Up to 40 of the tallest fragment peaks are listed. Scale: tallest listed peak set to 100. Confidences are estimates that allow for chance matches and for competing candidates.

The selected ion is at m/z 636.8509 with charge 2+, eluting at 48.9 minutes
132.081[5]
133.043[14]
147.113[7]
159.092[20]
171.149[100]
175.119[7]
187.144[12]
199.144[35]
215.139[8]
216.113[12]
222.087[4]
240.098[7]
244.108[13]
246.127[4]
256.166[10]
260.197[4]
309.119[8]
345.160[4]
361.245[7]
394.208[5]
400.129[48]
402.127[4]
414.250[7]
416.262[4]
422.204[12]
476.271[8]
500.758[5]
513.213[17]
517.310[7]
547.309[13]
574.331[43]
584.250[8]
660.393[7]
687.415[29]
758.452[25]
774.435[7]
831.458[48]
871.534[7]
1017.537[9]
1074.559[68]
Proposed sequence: VVGWGNLAN(deam)TIK, 0.99
Modifications: deamidation on N9
Theoretical neutral mass: 1271.6874 Da
Mass error: -0.1 ppm
Share of listed intensity explained: 59%
Cleavages seen: 10 of 11
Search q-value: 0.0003
Species: Synechocystis sp.
Observed mass: 1271.687 Da
Peak identities: 147.113 y1+, 159.092 imm. W, 171.149 a2+, 187.144 internal-TI-CO, 199.144 b2+, 215.139 internal-TI, 216.113 internal-GW-CO, 244.108 internal-GW, 256.166 b3+, 260.197 y2+, 361.245 y3+, 476.271 y4+, 500.758 y9-NH3++, 547.309 y5+, 660.393 y6+, 774.435 y7+, 831.458 y8+, 1017.537 y9+, 1074.559 y10+

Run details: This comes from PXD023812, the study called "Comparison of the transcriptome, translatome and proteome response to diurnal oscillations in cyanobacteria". In terms of species, the sample is from Synechocystis sp. PCC 6803 substr. GT-I. Recorded for this sample: strain: PCC 6803 substrain GT-I; material: cells; medium: BG-11; setting: turbidostat photobioreactor, artificial day-night light regime, 7% CO2. The protein sample was treated with trypsin for digestion. Acquisition: HCD on Q Exactive HF.